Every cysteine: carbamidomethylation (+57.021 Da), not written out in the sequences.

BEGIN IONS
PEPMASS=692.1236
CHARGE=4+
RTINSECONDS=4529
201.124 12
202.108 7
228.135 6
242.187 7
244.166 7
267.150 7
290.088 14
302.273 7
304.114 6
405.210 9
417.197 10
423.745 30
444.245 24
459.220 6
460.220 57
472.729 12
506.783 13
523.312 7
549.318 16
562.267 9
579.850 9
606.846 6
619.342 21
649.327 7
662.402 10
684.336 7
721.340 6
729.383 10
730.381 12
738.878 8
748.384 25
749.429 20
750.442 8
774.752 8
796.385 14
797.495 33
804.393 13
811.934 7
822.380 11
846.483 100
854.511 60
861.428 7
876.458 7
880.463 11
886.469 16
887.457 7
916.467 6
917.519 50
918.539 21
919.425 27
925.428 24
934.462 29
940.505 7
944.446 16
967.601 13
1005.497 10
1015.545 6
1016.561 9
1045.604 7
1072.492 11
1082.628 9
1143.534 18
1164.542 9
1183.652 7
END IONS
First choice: KTVDPMTLKEWYDIKAPSIFQVR
P(correct): 99%
Mods: none | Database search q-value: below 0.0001 | Observed mass: 2764.465 Da
Annotated peaks:
  423.745 y7^2
  444.245 b4
  523.312 y9^2
  549.318 y4
  579.850 y10^2
  662.402 y5
  749.429 y6
  774.752 y19^3
  804.393 b13^2
  811.934 y13^2
  846.483 y7
  876.458 y14^2
  886.469 b8
  916.467 b15-NH3^2
  917.519 y8
  940.505 y15^2
  1045.604 y9

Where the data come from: Organism(s): Ectocarpus siliculosus. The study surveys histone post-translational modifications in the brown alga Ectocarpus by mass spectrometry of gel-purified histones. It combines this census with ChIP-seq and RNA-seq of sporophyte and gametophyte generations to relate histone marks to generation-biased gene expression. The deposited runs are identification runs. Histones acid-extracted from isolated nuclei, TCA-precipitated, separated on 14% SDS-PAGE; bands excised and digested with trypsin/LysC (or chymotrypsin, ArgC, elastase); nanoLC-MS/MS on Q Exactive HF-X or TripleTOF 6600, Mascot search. Conditions of this sample: strain: Ec32; material: histones from isolated nuclei; extract: acid-extracted histones, SDS-PAGE gel band, protease digest. Peptides were produced with trypsin as the protease. Recorded with HCD fragmentation (instrument: Q Exactive HF-X).